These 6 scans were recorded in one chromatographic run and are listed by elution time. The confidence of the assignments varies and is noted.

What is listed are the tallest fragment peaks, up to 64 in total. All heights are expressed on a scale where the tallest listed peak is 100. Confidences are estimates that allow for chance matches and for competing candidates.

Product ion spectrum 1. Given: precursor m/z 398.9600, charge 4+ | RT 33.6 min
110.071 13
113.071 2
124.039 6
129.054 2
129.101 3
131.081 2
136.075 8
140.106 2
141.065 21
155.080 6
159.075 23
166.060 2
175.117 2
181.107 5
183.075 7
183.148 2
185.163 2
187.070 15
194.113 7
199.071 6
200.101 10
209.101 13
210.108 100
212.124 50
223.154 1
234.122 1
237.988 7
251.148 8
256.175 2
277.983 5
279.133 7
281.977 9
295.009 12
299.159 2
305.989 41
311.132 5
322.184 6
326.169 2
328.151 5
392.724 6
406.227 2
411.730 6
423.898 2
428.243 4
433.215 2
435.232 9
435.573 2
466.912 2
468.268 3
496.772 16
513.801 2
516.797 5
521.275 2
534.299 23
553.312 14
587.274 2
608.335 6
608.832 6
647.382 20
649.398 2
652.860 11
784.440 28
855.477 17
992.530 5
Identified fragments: 279.13 [y2+ +PY], 435.23 [y3+ +R], 534.30 [y4+ +V], 647.38 [y5+ +L], 784.44 [y6+ +H], 392.72 [y6++], 855.48 [y7+ +A], 428.24 [y7++], 992.53 [y8+ +H], 496.77 [y8++], 553.31 [y9++ +I], 652.86 [y11++ +AQ], 435.57 [y11+++], 159.08 [b2+ +TG], 608.83 [y10-NH3++], 141.07 [b2-H2O+], 131.08 [a2+], 322.18 [int IHA], 110.07 [imm. H], 136.08 [imm. Y]
Potential peptides:
  TGEAQIHAHLVRPY isolated at M+1: strong
Modified residues: none | Elemental formula: C71H110N22O20 | Calculated mass: 1590.8267 Da | Matched intensity: 39% | Order not shown by the fragments: T1-G2, A4-Q5, P13-Y14

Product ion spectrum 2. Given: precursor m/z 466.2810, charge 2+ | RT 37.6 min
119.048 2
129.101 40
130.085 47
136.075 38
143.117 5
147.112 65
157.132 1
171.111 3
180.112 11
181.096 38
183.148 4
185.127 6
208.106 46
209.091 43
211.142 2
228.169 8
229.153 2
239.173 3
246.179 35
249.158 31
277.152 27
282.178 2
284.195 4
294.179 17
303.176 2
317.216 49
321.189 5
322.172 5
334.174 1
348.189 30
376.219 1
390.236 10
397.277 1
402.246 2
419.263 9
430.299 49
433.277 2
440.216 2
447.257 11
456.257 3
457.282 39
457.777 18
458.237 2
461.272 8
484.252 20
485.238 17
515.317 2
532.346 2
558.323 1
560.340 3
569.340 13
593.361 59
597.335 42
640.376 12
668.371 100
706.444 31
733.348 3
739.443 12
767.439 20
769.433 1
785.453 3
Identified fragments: 147.11 [y1+ +K], 246.18 [y2+ +V], 317.22 [y3+ +A], 430.30 [y4+ +L], 593.36 [y5+ +Y], 706.44 [y6+ +I], 785.45 [b7+], 129.10 [y1-H2O+], 130.09 [y1-NH3+], 228.17 [y2-H2O+], 229.15 [y2-NH3+], 208.11 [b2-H2O+], 209.09 [b2-NH3+], 321.19 [b3-H2O+], 322.17 [b3-NH3+], 484.25 [b4-H2O+], 485.24 [b4-NH3+], 597.34 [b5-H2O+], 668.37 [b6-H2O+], 767.44 [b7-H2O+], 143.12 [int AV-CO], 157.13 [int LA-CO], 171.11 [int AV], 183.15 [int PI-CO], 185.13 [int LA], 211.14 [int PI], 249.16 [int IY-CO], 277.15 [int IY], 284.20 [int LAV], 348.19 [int YLA], 390.24 [int IYL], 447.26 [int YLAV], 461.27 [int IYLA], 558.32 [int PIYLA], 136.08 [imm. Y]
Potential peptides:
  QPIYLAVK: very strong
Modified residues: none | Elemental formula: C45H74N10O11 | Calculated mass: 930.5539 Da | Matched intensity: 81% | Order not shown by the fragments: Q1-P2

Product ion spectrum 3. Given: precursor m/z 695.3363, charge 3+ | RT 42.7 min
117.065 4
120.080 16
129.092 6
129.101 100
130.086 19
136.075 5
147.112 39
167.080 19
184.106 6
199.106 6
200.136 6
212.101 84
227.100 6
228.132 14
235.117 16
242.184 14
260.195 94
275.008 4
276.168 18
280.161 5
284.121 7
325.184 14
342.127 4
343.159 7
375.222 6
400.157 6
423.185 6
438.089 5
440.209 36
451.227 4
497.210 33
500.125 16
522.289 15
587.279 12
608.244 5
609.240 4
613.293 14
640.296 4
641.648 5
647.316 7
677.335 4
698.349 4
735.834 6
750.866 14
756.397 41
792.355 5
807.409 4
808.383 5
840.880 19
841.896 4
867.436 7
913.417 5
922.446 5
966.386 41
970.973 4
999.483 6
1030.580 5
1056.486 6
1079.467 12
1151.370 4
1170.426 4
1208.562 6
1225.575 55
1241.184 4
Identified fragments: 147.11 [y1+ +K], 260.20 [y2+ +I], 375.22 [y3+ +D], 522.29 [y4+ +F], 756.40 [y6+ +PH], 999.48 [y8+ +DQ], 1225.58 [y10+ +PE], 613.29 [y10++], 677.34 [y11++ +K], 750.87 [y12++ +F], 808.38 [y13++ +D], 647.32 [y16+++ +PNL], 129.10 [y1-H2O+], 130.09 [y1-NH3+], 242.18 [y2-H2O+], 867.44 [y7-NH3+], 1208.56 [y10-NH3+], 451.23 [b5-H2O+], 117.07 [a2+], 325.18 [int PNL], 342.13 [int PED], 343.16 [int NLD], 400.16 [int HFD], 440.21 [int PNLD], 497.21 [int PHFD], 587.28 [int PNLDF], 120.08 [imm. F]
Potential peptides:
  GSPNLDFKPEDQPHFDIK: very strong
Modified residues: none | Elemental formula: C94H138N24O30 | Calculated mass: 2083.0011 Da | Matched intensity: 61% | Order not shown by the fragments: G1-S2, P3-L5, P9-E10, D11-Q12, P13-H14

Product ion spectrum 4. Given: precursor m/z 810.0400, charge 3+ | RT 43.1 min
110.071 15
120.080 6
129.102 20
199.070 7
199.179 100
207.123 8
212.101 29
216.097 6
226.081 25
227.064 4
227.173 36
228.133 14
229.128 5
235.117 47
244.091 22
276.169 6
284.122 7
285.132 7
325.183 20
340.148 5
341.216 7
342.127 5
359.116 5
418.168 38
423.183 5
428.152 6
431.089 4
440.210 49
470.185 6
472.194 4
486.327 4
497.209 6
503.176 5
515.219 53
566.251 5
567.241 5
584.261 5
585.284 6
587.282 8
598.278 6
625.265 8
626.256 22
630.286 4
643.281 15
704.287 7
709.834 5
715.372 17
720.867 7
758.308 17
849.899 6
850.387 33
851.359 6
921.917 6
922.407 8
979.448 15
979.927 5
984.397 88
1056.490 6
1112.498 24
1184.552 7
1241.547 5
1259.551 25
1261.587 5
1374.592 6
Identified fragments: 418.17 [y3+ +HFD], 515.22 [y4+ +P], 643.28 [y5+ +Q], 758.31 [y6+ +D], 984.40 [y8+ +PE], 1112.50 [y9+ +K], 1259.55 [y10+ +F], 630.29 [y10++], 1374.59 [y11+ +D], 849.90 [y14++ +PNL], 921.92 [y16++ +GS], 227.17 [b2+ +IL], 341.22 [b3+ +N], 585.28 [b5+ +ED], 497.21 [y4-H2O+], 625.27 [y5-H2O+], 626.26 [y5-NH3+], 1241.55 [y10-H2O+], 199.18 [a2+], 207.12 [int PH-CO], 212.10 [int PN], 216.10 [int NE-CO], 226.08 [int NE-H2O], 228.13 [int LN], 235.12 [int PH], 244.09 [int NE], 276.17 [int FK], 285.13 [int HF], 325.18 [int PNL], 342.13 [int PED], 359.12 [int NED], 440.21 [int PNLD], 470.19 [int PEDQ], 567.24 [int PEDQP], 587.28 [int PNLDF], 715.37 [int PNLDFK], 110.07 [imm. H], 120.08 [imm. F]
Potential peptides:
  ILNEDGSPNLDFKPEDQPHFD isolated at M+1: moderate
  ILNEDGSPN(deam)LDFKPEDQPHFD: very weak
The 1 Da shift has two readings: isotope or deamidation.

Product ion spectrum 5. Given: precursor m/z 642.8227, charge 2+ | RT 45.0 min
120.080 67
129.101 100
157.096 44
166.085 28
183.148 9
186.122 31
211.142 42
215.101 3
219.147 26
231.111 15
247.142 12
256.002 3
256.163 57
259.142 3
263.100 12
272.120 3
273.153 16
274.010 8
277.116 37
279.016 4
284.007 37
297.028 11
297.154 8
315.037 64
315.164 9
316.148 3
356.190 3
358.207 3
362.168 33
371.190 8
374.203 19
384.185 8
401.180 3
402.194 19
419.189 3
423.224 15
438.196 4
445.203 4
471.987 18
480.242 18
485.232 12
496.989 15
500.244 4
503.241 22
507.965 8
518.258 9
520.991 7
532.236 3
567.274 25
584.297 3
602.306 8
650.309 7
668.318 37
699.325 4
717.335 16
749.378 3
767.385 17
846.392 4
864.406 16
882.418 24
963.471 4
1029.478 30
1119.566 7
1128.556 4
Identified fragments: 166.09 [y1+ +F], 423.22 [y3+ +KE], 480.24 [y4+ +G], 567.27 [y5+ +S], 668.32 [y6+ +T], 767.39 [y7+ +V], 882.42 [y8+ +D], 1029.48 [y9+ +F], 1128.56 [y10+ +V], 157.10 [b2+ +GV], 256.16 [b3+ +V], 518.26 [b5+ +FD], 1119.57 [b11+], 277.12 [y2-H2O+], 650.31 [y6-H2O+], 749.38 [y7-H2O+], 864.41 [y8-H2O+], 500.24 [b5-H2O+], 129.10 [a2+], 186.12 [int GK], 215.10 [int DV], 219.15 [int VF-CO], 247.14 [int VF], 263.10 [int FD], 273.15 [int SGK], 297.15 [int GKE-H2O], 315.16 [int GKE], 316.15 [int DVT], 362.17 [int VFD], 374.20 [int TSGK], 402.19 [int SGKE], 120.08 [imm. F]
Potential peptides:
  GVVFDVTSGKEF: very strong
Modified residues: none | Elemental formula: C59H89N13O19 | Calculated mass: 1283.6398 Da | Matched intensity: 67% | Order not shown by the fragments: G1-V2, K10-E11

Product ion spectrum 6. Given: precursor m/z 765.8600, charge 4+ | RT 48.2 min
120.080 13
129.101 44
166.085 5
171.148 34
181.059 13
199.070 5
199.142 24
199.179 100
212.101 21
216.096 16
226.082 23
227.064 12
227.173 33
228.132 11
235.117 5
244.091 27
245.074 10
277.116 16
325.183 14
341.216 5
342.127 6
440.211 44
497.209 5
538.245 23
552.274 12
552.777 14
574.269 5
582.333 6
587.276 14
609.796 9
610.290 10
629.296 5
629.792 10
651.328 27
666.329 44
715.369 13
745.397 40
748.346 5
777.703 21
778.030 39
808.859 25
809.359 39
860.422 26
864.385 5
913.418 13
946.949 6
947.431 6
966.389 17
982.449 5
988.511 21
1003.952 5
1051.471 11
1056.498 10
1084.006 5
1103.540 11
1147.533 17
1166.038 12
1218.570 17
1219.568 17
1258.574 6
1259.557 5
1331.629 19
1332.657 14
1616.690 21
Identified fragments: 166.09 [y1+ +F], 538.25 [y4+ +KDE], 651.33 [y5+ +I], 913.42 [y7+ +FD], 1147.53 [y9+ +PH], 574.27 [y9++], 808.86 [y13++], 1003.95 [y16++ +DFK], 1166.04 [y19++ +PNL], 777.70 [y19+++], 227.17 [b2+ +IL], 341.22 [b3+ +N], 277.12 [y2-H2O+], 748.35 [y6-H2O+], 1258.57 [y10-NH3+], 629.30 [y10-H2O++], 864.39 [y14-NH3++], 809.36 [b8-NH3+], 199.18 [a2+], 325.18 [int PNL], 342.13 [int PED], 440.21 [int PNLD], 497.21 [int PHFD], 587.28 [int PNLDF], 610.29 [int PHFDI], 715.37 [int PNLDFK], 120.08 [imm. F], 629.79 [y10-H2O++ 13C]
Potential peptides:
  ILNEDGSPNLDFKPEDQPHFDIKDEF isolated at M+1: strong
Modified residues: none | Elemental formula: C137H199N33O47 | Calculated mass: 3058.4196 Da | Matched intensity: 44% | Order not shown by the fragments: E4-S7, P8-L10, D11-K13, P14-Q17, P18-H19, F20-D21, K23-E25

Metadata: The material is from Homo sapiens. Fragmentation type: HCD.